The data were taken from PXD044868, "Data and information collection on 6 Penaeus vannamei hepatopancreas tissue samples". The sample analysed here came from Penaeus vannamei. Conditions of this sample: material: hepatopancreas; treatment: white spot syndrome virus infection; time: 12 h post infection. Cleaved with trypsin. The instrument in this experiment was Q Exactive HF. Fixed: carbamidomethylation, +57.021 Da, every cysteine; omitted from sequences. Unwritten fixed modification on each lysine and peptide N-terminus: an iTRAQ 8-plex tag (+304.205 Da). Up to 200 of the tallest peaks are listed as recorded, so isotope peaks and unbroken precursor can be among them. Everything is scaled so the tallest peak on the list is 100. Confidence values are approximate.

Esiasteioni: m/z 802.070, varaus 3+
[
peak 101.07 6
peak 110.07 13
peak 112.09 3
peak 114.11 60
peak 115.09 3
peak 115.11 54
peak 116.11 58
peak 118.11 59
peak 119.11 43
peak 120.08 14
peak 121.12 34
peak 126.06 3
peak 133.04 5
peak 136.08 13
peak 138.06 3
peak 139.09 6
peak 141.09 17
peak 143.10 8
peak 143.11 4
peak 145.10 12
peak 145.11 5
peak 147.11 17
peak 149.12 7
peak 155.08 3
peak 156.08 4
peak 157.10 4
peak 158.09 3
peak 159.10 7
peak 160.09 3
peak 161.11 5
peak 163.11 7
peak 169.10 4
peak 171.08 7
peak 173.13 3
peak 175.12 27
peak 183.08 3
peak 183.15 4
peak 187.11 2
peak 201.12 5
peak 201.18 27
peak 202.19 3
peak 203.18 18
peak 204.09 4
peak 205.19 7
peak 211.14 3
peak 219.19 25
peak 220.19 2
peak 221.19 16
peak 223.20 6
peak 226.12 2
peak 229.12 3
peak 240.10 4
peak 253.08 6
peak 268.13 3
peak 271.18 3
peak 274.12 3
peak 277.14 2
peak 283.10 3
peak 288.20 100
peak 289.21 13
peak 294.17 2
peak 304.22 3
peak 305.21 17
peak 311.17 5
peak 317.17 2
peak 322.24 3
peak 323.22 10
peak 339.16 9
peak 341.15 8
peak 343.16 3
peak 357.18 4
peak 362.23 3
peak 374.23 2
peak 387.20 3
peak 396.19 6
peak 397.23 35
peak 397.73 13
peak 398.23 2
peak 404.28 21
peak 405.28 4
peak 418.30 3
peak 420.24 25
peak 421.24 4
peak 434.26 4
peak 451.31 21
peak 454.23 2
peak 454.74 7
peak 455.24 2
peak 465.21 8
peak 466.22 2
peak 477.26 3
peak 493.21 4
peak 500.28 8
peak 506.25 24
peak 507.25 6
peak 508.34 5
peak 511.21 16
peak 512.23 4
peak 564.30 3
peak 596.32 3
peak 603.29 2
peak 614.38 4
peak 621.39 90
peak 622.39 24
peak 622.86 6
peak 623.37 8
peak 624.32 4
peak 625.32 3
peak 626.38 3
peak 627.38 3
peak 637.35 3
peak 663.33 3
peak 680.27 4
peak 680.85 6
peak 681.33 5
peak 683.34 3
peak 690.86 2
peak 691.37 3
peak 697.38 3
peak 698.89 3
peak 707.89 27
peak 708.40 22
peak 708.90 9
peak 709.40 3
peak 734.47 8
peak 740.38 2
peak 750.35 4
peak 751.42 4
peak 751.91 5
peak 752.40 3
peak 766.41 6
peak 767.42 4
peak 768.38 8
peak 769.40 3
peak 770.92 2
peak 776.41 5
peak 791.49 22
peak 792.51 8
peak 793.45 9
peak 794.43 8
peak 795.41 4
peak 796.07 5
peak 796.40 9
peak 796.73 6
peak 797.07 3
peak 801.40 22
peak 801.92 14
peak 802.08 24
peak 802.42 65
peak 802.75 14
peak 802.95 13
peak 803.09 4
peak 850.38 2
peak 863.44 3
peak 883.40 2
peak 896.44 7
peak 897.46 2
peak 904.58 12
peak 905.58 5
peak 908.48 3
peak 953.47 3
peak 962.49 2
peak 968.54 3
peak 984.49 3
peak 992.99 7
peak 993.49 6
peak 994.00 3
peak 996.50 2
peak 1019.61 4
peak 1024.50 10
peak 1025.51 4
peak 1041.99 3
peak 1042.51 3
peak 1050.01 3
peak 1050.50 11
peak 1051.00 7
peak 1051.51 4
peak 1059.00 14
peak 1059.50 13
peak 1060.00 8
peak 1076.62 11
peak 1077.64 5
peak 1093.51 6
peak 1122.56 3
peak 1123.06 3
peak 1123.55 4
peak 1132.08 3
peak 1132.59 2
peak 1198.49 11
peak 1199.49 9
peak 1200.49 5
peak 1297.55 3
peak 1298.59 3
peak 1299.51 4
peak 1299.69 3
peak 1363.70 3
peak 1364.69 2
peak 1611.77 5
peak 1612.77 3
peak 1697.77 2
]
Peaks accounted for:
| m/z | ion |
|---|---|
| 288.20 | y2+ |
| 114.11 | reporter ion |
| 118.11 | reporter ion |
| 116.11 | reporter ion |
| 115.11 | reporter ion |
| 119.11 | reporter ion |
| 397.23 | y6++ |
| 121.12 | reporter ion |
| 175.12 | y1+ |
| 420.24 | b1+ |
| 506.25 | internal DHRP |
| 1059.00 | b16++ |
| 1059.50 | b16++ iso1 |
| 110.07 | Imm-H |
| 397.73 | y6++ iso1 |
| 289.21 | y2+ iso1 |
| 1050.50 | b16-NH3++ |
| 1024.50 | b7+ |
| 793.45 | y6+ |
| 796.40 | parent-NH3+++ |
| 1060.00 | b16++ iso2 |
| 500.28 | y4+ |
| 768.38 | b5+ |
| 454.74 | y7++ |
| 1051.00 | b16-NH3++ iso1 |
| 896.44 | b6+ |
| 992.99 | y17++ |
| 796.73 | parent-NH3+++ iso1 |
| 507.25 | internal DHRP iso1 |
| 101.07 | Imm-Q |
| 993.49 | y17++ iso1 |
| 1611.77 | b12+ |
| 796.07 | parent-H2O+++ |
| 776.41 | y6-NH3+ |
| 1025.51 | b7+ iso1 |
| 421.24 | b1+ iso1 |
| 1612.77 | b12+ iso1 |
| 271.18 | y2-NH3+ |
| 112.09 | Imm-R-NH3 |
| 477.26 | b2+ |
| 564.30 | b3+ |
| 691.37 | y11++ iso1 |
| 1363.70 | b10-H2O+ |
| 908.48 | y7+ |
| 1050.01 | b16-H2O++ |
| 158.09 | y1-NH3+ |
| 690.86 | y11++ |
| 455.24 | y7++ iso1 |
| 398.23 | y6++ iso2 |
| 996.50 | a7+ |
Plausible peptides:
1. DGSGFQQPIFDDHRPDLR (99%)
Chemical formula: C98[13C]7H158N31[15N]O33; Theoretical neutral mass: 2403.1874 Da; Explained intensity: 41%; Cleavages seen: 11 of 17; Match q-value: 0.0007; Residues whose order the peaks leave open: G4-F5, P8-D11, H13-R14, P15-D16